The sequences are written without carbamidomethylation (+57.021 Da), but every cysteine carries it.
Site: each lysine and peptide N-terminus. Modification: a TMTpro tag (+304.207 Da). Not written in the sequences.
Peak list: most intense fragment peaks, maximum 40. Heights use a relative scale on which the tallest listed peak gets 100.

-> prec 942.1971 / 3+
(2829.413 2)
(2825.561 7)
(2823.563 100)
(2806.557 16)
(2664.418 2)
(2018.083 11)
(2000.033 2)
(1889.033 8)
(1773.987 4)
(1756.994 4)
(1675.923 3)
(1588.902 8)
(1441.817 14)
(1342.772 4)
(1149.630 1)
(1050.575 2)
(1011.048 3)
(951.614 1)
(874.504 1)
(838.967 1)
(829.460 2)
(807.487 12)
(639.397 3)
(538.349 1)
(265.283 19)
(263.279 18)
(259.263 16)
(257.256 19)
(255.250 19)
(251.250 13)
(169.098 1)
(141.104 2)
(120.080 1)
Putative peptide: KVDNNYVFSVNEPATSK
Certainty: confident, 99%
PTMs: only the fixed ones | Calculated monoisotopic mass: 2823.5588 Da | Matched intensity: 24% | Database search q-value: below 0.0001
Identified fragments: 1441.817 (b7) | 807.487 (y5) | 2018.083 (b12) | 1588.902 (b8) | 1889.033 (b11) | 1756.994 (b10-H2O) | 1342.772 (b6) | 1675.923 (b9) | 639.397 (y3) | 1050.575 (y7) | 829.460 (b9-H2O^2) | 951.614 (b3) | 120.080 (Imm-F) | 538.349 (y2) | 1149.630 (y8)

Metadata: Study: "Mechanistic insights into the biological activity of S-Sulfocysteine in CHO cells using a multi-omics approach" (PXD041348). This one is from Cricetulus griseus. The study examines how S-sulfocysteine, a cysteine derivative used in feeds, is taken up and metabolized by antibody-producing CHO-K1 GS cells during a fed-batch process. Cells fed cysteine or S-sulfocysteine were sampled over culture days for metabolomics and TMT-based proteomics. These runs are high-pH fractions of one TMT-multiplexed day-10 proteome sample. The sample: run type: fraction series; strain: CHO-K1 GS; material: cells; extract: tryptic peptides, high pH reversed-phase fraction; fraction: fraction 3. Proteolysis: trypsin. The peptides were measured on timsTOF Pro.